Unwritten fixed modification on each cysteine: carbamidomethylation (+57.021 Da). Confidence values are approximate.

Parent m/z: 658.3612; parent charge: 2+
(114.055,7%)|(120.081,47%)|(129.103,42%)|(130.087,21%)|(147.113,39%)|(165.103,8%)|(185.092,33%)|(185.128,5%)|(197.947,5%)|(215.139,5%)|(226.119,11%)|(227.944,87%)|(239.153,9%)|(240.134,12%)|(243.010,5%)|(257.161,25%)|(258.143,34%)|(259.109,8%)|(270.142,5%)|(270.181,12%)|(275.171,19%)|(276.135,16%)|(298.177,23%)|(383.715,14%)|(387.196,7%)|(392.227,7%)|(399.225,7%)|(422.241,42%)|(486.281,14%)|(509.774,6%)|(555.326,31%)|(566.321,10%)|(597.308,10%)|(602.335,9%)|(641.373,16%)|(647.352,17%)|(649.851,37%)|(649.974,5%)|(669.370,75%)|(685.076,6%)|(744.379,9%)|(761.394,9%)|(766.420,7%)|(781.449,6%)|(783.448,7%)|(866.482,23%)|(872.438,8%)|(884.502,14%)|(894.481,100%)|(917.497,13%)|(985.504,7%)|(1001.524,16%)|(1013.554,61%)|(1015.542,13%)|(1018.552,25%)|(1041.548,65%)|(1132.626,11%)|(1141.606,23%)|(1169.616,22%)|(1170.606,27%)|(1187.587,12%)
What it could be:
1) (+42.01)-AALTRNPQFQK, high
Modifications: acetylation on the N-terminus; Formula: C58H94N18O17; Calculated mass: 1314.7044 Da; Mass error: +2.6 ppm; Explained intensity: 74%; Neutral mass: 1314.708 Da; Residues whose order the peaks leave open: none
Assignments: {"b1": 114.055, "immonium F": 120.081, "y1-H2O": 129.103, "y1-NH3": 130.087, "y1": 147.113, "b2": 185.092, "internal AL": 185.128, "internal LT": 215.139, "internal PQ": 226.119, "y2-H2O": 257.161, "y2-NH3": 258.143, "a3": 270.181, "y2": 275.171, "internal QF": 276.135, "b3": 298.177, "b7^2": 383.715, "b4": 399.225, "y3": 422.241, "y8^2": 509.774, "b5": 555.326, "y9^2": 566.321, "a6": 641.373, "y5": 647.352, "p-NH3^2": 649.851, "b6": 669.370, "y6": 761.394, "b7": 766.420, "a8": 866.482, "b8": 894.481, "y7": 917.497, "y8-NH3": 1001.524, "a9": 1013.554, "y8": 1018.552, "b9": 1041.548, "b10": 1169.616}

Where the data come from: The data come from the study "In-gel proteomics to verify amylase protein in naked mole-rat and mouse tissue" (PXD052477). The study's record names Mus musculus and Heterocephalus glaber. Sample details: extract: in-gel tryptic digest. Proteins were cut into peptides with trypsin. Spectra were acquired by HCD fragmentation; the instrument was Orbitrap Exploris 480.